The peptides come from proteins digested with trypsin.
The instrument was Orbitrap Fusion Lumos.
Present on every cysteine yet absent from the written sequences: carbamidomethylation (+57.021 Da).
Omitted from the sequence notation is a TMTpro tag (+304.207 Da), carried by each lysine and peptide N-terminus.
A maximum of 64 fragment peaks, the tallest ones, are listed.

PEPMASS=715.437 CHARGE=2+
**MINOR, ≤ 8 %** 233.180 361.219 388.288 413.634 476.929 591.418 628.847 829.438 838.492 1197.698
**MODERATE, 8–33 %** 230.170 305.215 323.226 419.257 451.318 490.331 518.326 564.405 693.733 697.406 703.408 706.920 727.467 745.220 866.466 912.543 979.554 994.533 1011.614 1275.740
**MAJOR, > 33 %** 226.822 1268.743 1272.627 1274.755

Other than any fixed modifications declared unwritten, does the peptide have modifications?
No modification to report.

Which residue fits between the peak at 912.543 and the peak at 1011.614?
The separation is 99.071, consistent with valine (V) at residue mass 99.068.

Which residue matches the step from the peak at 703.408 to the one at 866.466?
Gap of 163.058 observed, consistent with residue mass 163.063 for tyrosine (Y).

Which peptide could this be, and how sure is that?
1. NVGQYLK	0.98

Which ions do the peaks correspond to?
{"cleaved tag": 305.22, "b1": 419.26, "y1": 451.32, "a2": 490.33, "b2": 518.33, "y2": 564.41, "b4": 703.41, "parent-NH3²⁺": 706.92, "y3": 727.47, "y4-NH3": 838.49, "b5": 866.47, "y5": 912.54, "b6": 979.55, "y6": 1011.61}

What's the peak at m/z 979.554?
What appears at m/z 979.554 is b6, namely the first 6 residues (NVGQYL), charge 1+.

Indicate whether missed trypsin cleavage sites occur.
Missed sites: 0.

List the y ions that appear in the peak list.
y1, y2, y3, y5 and y6.

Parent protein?
Adhesin (Bd2702, Q6MJR7), residues 35 to 41.